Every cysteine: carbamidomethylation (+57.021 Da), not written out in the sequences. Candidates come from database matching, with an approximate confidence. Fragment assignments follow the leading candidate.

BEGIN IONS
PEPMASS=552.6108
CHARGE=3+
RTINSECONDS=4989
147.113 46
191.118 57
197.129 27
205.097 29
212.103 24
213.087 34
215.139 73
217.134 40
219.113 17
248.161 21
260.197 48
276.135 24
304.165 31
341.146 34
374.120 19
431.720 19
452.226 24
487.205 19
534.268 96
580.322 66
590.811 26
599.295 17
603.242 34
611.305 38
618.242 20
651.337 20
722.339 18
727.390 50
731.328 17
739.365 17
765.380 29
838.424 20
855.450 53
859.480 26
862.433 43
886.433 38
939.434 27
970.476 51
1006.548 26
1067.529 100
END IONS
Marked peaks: 147.113 is y1, 304.165 is internal FGV, 341.146 is internal PDQ, 534.268 is y9(2+), 580.322 is y5, 590.811 is y10(2+), 727.390 is y6, 838.424 is y7-NH3, 855.450 is y7, 970.476 is y8, 1067.529 is y9
Matches:
  GDFGVLPDQFGYGRK, high, 99%
Formula: C76H110N20O22
Monoisotopic mass: 1654.8104 Da
Precursor mass error: +0.1 ppm
Bond coverage: 7 of 14
Protein: Uncharacterized protein (HMPREF0397_0245, D5RAL0)
Protein positions: 73-87

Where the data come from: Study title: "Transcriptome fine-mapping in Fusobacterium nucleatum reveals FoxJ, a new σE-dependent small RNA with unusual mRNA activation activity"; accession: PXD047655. The sample material stems from Fusobacterium nucleatum subsp. nucleatum ATCC 23726. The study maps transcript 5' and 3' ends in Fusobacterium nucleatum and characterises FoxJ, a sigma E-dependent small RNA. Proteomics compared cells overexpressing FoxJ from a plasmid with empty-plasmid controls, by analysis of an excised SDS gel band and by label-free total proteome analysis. Conditions of this sample: strain: ATCC 23726; material: cells; genome: NZ_CP028109.1. The protease used was trypsin. Tandem mass spectra were obtained on Orbitrap Fusion by means of HCD fragmentation.